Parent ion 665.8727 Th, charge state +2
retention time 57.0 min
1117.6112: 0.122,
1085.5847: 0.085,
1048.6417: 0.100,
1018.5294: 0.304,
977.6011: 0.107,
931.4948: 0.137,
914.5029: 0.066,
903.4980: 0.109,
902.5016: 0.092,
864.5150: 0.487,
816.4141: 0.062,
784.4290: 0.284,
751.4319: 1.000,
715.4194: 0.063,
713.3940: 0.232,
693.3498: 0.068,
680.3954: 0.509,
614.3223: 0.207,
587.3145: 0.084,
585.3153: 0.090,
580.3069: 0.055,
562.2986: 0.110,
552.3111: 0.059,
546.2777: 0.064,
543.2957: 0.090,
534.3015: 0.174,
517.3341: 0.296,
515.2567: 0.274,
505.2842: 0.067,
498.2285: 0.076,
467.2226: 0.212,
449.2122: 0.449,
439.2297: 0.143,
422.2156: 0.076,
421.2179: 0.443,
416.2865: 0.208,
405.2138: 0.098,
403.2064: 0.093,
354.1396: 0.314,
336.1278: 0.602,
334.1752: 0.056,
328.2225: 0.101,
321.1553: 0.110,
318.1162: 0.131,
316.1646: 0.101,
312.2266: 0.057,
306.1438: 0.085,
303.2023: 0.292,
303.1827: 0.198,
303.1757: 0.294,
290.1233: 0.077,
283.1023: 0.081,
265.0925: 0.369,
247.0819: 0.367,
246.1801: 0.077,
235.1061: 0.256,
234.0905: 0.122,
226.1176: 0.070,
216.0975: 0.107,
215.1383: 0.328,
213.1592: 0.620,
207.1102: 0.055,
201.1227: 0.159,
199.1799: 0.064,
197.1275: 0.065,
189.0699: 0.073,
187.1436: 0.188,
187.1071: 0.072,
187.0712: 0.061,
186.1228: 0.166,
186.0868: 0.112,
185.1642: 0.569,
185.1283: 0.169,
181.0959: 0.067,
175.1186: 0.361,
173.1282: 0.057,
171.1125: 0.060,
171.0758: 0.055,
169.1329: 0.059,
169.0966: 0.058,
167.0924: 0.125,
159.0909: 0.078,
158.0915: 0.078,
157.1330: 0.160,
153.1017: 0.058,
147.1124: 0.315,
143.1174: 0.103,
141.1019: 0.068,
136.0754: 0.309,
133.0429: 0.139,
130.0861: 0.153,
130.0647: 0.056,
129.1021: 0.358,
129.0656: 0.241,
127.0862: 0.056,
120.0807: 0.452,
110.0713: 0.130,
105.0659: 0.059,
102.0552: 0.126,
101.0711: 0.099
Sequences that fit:
1. EH(+15.99)ALLAYTLGVK (75%)
Observed mass: 1329.731 Da
Peak labels: a1+ = 102.06; imm(H) = 110.07; y1-H2O+ = 129.10; y1-NH3+ = 130.09; imm(Y) = 136.08; y1+ = 147.11; y2+ = 246.18; b2-H2O+ = 265.09; b2+ = 283.10; y3+ = 303.20; b3-H2O+ = 336.13; b3+ = 354.14; y4+ = 416.29; a4+ = 439.23; b4-H2O+ = 449.21; b4+ = 467.22; y5+ = 517.33; a5+ = 552.31; b5-H2O+ = 562.30; b5+ = 580.31; y6+ = 680.40; y7+ = 751.43; y8+ = 864.52; y9+ = 977.60; y10+ = 1048.64

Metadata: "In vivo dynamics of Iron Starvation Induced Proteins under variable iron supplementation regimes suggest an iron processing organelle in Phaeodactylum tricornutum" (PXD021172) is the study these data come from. Source species: Phaeodactylum tricornutum. Recorded for this sample: material: cells. Peptides were generated by digestion with trypsin. What were the spectra measured on? Q Exactive Plus.